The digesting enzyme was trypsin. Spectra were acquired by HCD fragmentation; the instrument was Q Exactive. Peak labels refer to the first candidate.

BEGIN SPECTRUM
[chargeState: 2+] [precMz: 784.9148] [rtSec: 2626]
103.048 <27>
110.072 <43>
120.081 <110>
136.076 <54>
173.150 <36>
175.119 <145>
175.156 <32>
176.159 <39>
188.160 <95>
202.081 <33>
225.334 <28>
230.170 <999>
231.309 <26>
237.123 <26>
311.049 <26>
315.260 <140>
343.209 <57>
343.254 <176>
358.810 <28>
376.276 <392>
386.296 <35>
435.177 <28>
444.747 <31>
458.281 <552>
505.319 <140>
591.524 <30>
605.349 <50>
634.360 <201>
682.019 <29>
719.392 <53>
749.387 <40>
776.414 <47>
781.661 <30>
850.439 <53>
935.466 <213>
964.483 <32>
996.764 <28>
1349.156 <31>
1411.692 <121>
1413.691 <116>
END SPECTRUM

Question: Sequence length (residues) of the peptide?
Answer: 9 residues long.

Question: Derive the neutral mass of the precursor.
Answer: Subtract 1.00728 from the m/z and multiply the result by 2: 1567.815 Da.

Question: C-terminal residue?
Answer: Lysine [K].

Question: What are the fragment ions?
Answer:
y1 +K[+229.1629]: 376.276
y2 +E: 505.319
y3 +E: 634.360
y4 +D: 749.387
y5 +T: 850.439
y6 +N: 964.483
b1 +[+229.1629]-L: 343.254
b2 +D: 458.281
b3 +F: 605.349
b4 +N: 719.392
b6 +TD: 935.466
a1: 315.260
immonium F: 120.081
whole tag: 230.170

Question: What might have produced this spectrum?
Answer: [+229.1629]-LDFNTDEEK[+229.1629]
Confidence: 0.99

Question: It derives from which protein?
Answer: Exosome RNA helicase MTR4 (Mtrex, Q9CZU3), residues 407 to 415; the same sequence is also encoded elsewhere (other genes: 1).